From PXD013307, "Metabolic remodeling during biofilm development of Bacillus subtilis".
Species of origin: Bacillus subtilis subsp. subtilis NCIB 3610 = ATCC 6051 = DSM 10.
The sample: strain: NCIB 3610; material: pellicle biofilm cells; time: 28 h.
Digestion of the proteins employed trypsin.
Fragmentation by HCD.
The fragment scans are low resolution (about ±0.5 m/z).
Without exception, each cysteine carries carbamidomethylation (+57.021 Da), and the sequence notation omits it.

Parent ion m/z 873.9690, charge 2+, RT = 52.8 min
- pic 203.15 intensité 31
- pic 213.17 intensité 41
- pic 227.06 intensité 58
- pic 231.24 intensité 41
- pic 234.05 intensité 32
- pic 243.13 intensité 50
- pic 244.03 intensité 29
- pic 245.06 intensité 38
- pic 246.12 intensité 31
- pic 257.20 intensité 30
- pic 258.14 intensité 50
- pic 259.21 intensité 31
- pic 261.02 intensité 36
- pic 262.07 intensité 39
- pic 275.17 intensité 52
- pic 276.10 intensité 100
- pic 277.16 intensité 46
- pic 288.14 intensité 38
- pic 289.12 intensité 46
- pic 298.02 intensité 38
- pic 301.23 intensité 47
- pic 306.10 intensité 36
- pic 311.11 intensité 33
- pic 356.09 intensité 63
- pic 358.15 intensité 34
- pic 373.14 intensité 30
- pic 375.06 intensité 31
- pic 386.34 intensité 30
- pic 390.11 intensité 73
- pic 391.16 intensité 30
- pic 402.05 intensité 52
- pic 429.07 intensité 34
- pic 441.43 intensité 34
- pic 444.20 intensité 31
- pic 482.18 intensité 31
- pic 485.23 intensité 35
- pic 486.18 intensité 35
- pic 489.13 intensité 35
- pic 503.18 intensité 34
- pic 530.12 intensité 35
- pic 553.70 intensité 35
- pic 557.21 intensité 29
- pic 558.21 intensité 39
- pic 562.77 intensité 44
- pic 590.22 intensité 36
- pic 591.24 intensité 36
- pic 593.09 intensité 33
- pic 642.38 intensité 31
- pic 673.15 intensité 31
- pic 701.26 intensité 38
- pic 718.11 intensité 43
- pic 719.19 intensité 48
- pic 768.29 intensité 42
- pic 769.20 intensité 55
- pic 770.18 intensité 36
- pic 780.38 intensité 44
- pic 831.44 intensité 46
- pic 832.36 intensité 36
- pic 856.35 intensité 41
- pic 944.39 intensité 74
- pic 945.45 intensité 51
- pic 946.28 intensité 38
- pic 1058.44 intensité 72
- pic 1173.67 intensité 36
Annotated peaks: 944.39: y8+; 390.11: y3+; 275.17: y2+; 945.45: y8+ M+1; 831.44: y7+; 718.11: y6+; 590.22: y5+; 489.13: y4+; 373.14: y3-NH3+; 257.20: y2-H2O+; 557.21: b5-H2O+
Candidates, best first: {"GIFQEDILIQTVDQK": "99%"}
Mods: none | Molecular formula: C78H127N19O26 | Precursor mass error: +2.0 ppm | Explained intensity: 19% | Cleavages seen: 7 of 14 | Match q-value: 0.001 | From protein: Uncharacterized lipoprotein YfjD (yfjD, O31555) | Taxon: Bacillus subtilis | Precursor neutral mass: 1745.923 Da